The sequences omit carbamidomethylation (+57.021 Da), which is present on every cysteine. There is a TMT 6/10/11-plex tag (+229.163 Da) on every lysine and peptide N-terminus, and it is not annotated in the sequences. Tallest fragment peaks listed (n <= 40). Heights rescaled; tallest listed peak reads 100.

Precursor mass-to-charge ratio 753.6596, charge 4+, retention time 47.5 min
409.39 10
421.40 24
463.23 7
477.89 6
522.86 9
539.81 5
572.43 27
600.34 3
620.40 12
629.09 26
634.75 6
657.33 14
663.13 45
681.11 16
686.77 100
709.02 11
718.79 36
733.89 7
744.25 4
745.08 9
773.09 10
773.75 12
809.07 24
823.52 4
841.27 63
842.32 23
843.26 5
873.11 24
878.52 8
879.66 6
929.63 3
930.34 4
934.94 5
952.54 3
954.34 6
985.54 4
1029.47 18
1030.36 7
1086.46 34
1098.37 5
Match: KDDGGIVICEAQNQALPSGHSK
Probability correct: 99%
Modifications: only the fixed ones | Mass error: -0.7 ppm | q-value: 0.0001 | Protein: Cell adhesion molecule 4 (Cadm4, Q8R464) | Species: Mus musculus | Order not shown by the fragments: K1-D3, G4-I6, N13-A15, S21-K22
Labelled peaks: 409.39 -> b3^2; 421.40 -> y6^2; 463.23 -> y2; 477.89 -> y7^2; 522.86 -> b6^2; 572.43 -> b7^2; 600.34 -> y3; 629.09 -> b8^2; 657.33 -> y4; 709.02 -> b9^2; 733.89 -> y12^2; 744.25 -> y5; 773.75 -> b10^2; 809.07 -> b11^2; 823.52 -> y6-H2O; 841.27 -> y6; 842.32 -> y6 M+1; 873.11 -> b12^2; 878.52 -> y14^2; 934.94 -> y15^2; 954.34 -> y7; 1029.47 -> b15^2; 1086.46 -> b16^2

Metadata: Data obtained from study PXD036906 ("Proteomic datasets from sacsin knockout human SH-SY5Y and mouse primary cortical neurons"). Sample organism: Mus musculus. Protease: trypsin. Peptides were fragmented with CID. Low-resolution MS/MS; allow 0.5 m/z on fragment masses.